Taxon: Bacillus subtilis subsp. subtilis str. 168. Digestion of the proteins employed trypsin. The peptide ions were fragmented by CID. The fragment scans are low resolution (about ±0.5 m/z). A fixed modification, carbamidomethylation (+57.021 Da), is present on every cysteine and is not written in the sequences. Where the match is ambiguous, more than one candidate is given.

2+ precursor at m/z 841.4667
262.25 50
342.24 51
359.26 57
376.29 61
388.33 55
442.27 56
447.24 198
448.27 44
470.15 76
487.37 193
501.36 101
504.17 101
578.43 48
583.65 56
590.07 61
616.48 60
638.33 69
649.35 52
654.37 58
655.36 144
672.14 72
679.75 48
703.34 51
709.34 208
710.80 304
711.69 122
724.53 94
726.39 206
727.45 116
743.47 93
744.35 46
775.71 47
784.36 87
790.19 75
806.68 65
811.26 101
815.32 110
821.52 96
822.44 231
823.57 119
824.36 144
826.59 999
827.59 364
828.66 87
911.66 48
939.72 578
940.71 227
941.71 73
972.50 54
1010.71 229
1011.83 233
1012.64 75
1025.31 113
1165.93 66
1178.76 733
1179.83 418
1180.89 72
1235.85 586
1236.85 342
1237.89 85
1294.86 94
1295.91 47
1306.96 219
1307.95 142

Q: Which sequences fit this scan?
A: NFNAGPAALPLEVLQK
Confidence in the match: 99%

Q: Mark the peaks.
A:
262.25,b2
359.26,b3-17
376.29,b3
388.33,y3
447.24,b4
448.27,b4+i
487.37,y4
504.17,b5
590.07,y11^2
616.48,y5
654.37,b7-18
655.36,b7-17
710.80,y14^2
726.39,b8-17
727.45,b8-17+i
743.47,b8
744.35,b8+i
826.59,y7
827.59,y7+i
939.72,y8
940.71,y8+i
1010.71,y9
1178.76,y11
1179.83,y11+i
1235.85,y12
1236.85,y12+i
1294.86,b13
1295.91,b13+i
1306.96,y13
1307.95,y13+i